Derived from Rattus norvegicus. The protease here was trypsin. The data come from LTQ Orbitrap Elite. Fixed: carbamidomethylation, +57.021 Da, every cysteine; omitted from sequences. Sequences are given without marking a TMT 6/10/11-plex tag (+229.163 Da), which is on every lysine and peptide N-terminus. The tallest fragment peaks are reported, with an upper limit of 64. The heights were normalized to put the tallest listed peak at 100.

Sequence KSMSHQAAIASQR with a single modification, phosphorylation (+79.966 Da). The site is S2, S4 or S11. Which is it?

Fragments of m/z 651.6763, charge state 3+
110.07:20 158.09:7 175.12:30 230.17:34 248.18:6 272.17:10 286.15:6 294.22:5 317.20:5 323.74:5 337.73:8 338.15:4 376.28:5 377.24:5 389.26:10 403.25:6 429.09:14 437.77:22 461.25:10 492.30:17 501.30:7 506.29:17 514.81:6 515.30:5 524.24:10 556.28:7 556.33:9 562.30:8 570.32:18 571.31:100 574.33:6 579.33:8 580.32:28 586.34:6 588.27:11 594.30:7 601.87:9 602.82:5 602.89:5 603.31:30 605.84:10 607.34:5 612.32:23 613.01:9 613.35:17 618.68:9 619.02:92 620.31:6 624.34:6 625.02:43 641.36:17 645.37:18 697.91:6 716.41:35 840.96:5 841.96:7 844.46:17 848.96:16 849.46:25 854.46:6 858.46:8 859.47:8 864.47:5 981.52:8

The modification is on S4: KSMS(+79.97)HQAAIASQR. Ion(s) b2²⁺ at 337.73 and b3²⁺ at 403.25: match for S4, no match for S2. A fit to y6 at 645.37, y7 at 716.41 and y8 at 844.46 is obtained with S4 and not with S11.

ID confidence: 0.99
Fragment annotation: 110.07 imm H; 158.09 y1-NH3; 175.12 y1; 230.17 cleaved tag; 286.15 y2-NH3; 294.22 b1²⁺; 337.73 b2²⁺; 403.25 b3²⁺; 437.77 b4-H3PO4²⁺; 461.25 y4; 506.29 b5-H3PO4²⁺; 570.32 b6-H3PO4²⁺; 574.33 y5; 605.84 b7-H3PO4²⁺; 619.02 prec-H3PO4³⁺; 641.36 b8-H3PO4²⁺; 645.37 y6; 697.91 b9-H3PO4²⁺; 716.41 y7; 840.96 b12-H3PO4²⁺; 844.46 y8; 981.52 y9